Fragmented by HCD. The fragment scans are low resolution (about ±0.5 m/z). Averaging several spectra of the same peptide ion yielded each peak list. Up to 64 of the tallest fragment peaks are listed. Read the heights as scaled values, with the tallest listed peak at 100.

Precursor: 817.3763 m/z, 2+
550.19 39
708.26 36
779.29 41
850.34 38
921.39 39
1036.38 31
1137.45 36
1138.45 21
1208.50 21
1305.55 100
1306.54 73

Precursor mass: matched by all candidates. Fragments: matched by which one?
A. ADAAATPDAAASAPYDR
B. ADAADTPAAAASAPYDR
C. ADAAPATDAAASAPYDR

C, namely ADAAPATDAAASAPYDR.

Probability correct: 99%
Peak identities: y4 at 550.19; y6 at 708.26; y7 at 779.29; y8 at 850.34; y9 at 921.39; y10 at 1036.38; y11 at 1137.45; y11 M+1 at 1138.45; y12 at 1208.50; y13 at 1305.55; y13 M+1 at 1306.54